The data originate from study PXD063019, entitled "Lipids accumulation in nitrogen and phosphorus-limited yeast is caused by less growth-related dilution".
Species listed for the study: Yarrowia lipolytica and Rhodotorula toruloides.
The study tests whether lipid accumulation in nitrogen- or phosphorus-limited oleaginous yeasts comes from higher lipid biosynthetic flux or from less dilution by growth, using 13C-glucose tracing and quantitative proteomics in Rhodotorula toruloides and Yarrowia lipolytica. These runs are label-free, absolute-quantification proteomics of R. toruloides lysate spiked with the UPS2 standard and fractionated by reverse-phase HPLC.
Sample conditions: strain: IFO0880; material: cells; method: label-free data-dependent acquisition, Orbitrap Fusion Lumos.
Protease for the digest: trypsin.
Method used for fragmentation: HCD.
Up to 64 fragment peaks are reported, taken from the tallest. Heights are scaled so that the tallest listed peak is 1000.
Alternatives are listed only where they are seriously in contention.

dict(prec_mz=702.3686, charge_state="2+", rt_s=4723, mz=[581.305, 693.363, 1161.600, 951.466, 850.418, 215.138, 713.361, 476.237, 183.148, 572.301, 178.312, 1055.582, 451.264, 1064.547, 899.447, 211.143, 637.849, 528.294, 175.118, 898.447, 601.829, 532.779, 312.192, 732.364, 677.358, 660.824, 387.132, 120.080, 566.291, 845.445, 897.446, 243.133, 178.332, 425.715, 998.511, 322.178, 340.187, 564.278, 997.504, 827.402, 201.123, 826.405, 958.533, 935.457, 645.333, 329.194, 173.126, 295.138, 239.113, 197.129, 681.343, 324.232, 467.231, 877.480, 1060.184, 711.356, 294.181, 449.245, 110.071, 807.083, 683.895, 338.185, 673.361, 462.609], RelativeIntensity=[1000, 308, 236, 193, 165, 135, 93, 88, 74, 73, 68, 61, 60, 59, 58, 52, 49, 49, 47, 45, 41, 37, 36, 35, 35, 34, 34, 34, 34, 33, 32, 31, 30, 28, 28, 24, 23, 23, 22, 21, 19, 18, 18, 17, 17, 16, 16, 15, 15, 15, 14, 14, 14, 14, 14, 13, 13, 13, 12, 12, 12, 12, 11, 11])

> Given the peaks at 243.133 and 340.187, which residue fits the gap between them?
The observed gap, 97.054, agrees with the residue mass of proline (P), 97.053.

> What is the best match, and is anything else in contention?
ELPLTHFDLYR - firm, 99%

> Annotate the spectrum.
581.305 y9^2
693.363 precursor-H2O^2
1161.600 y9
951.466 y7
850.418 y6
215.138 a2
713.361 y5
476.237 y7^2
183.148 internal-LP-CO
572.301 y9-H2O^2
451.264 y3
1064.547 y8
211.143 internal-LP
637.849 y10^2
175.118 y1
532.779 y8^2
312.192 a3
120.080 imm. F
566.291 y4
243.133 b2
425.715 y6^2
322.178 b3-H2O
340.187 b3
935.457 b8-H2O
239.113 internal-TH
467.231 y7-H2O^2
110.071 imm. H
338.185 y2
673.361 b6-H2O